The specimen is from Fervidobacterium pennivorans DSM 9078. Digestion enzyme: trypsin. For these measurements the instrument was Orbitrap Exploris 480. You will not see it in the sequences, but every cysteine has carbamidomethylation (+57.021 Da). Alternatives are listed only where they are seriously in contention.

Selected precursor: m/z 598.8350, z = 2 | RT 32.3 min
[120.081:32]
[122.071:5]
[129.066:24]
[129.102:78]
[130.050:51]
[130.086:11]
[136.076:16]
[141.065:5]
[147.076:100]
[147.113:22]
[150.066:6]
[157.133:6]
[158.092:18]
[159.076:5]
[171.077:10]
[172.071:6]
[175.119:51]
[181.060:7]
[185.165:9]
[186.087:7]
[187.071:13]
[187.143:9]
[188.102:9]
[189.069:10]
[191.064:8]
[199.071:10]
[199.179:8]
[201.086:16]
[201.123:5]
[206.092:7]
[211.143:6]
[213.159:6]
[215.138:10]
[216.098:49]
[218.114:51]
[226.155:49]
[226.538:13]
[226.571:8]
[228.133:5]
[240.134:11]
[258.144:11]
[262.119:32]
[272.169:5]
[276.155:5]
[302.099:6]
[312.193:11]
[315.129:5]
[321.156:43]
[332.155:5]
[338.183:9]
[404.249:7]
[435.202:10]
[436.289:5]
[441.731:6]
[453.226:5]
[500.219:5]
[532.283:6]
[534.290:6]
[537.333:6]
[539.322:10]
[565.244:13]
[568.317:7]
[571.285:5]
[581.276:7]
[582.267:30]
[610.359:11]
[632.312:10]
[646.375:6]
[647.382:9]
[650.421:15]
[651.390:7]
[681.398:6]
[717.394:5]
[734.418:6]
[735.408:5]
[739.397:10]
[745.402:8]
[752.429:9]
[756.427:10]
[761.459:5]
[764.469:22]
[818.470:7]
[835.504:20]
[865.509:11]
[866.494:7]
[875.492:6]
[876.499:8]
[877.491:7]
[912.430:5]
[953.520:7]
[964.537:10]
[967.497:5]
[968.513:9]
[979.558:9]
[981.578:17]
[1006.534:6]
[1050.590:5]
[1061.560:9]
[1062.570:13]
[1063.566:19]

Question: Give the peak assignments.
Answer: 147.08 = y1; 218.11 = y2; 332.16 = y3; 756.43 = y7; 981.58 = y9; 216.10 = b2; 651.39 = b6; 752.43 = b7; 865.51 = b8; 979.56 = b9; 1050.59 = b10; 129.07 = y1-H2O; 130.05 = y1-NH3; 201.09 = y2-NH3; 315.13 = y3-NH3; 739.40 = y7-NH3; 964.54 = y9-NH3; 199.07 = b2-NH3; 734.42 = b7-H2O; 735.41 = b7-NH3; 188.10 = a2; 312.19 = internal PIT; 436.29 = internal PKPI; 539.32 = internal PITLN; 610.36 = internal PITLNA; 650.42 = internal PKPITL

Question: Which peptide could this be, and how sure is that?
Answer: {"TNPKPITLNAQ": "confident"}

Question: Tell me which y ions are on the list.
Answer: y1, y2, y3, y7 and y9.

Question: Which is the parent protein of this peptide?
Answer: cysteine-S-conjugate beta-lyase (Ferpe_0257, H9UA60), residues 484 to 494.

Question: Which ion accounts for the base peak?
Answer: The signal at m/z 147.076 is annotated y1: the last residue (Q), charge 1+.

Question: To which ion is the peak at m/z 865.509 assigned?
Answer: m/z 865.509 is labelled b8, which refers to the first 8 residues (TNPKPITL), charge 1+.